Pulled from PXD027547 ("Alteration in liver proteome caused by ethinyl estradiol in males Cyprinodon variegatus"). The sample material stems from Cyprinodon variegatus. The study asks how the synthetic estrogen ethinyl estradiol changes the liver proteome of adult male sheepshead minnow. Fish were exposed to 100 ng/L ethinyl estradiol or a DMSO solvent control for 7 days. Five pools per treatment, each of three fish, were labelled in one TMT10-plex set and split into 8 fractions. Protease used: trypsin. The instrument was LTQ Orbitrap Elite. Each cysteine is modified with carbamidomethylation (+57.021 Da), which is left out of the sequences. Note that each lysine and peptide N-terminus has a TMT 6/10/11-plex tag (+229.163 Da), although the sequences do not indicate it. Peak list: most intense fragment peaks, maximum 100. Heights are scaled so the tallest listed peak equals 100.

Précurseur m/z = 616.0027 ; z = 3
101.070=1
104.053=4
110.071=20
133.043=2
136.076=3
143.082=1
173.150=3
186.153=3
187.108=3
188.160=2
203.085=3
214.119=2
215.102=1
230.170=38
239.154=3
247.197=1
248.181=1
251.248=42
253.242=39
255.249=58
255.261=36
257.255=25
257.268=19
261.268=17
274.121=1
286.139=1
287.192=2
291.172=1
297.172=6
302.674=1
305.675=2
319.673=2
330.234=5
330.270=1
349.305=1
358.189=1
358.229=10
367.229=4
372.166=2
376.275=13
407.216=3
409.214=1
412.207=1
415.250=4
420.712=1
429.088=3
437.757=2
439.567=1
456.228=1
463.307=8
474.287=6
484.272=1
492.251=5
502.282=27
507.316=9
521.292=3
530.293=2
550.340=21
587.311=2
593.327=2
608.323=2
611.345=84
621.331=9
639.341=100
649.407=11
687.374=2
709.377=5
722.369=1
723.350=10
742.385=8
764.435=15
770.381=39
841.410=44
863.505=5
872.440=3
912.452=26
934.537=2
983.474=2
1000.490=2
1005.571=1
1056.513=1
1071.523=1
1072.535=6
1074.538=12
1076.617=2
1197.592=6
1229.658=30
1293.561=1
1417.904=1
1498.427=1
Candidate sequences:
#1 GQSHMAAAVDVSSK (99%)
PTMs: only the fixed ones; Theoretical neutral mass: 1844.9820 Da; Protein match: (3R)-3-hydroxyacyl-CoA dehydrogenase (A0A3Q2DX94); Taxon: Cyprinodon variegatus; Order not shown by the fragments: none
Matched peaks:
639.341: b4+
611.345: a4+
841.410: b6+
770.381: b5+
230.170: cleaved tag
502.282: b3+
912.452: b7+
550.340: y3+
110.071: immonium H
764.435: y5+
376.275: y1+
649.407: y4+
621.331: b4-H2O+
463.307: y2+
742.385: a5+
474.287: a3+
1197.592: b10+
863.505: y6+
492.251: b8++
415.250: b2+
104.053: immonium M
187.108: internal VS
203.085: internal MA
934.537: y7+
1076.617: y9+
287.192: b1+
530.293: y9-NH3++
214.119: internal AAA
484.272: b3-H2O+
215.102: internal VD
274.121: internal MAA
1005.571: y8+
101.070: immonium Q
143.082: internal AA
286.139: internal AVD
412.207: b6-H2O++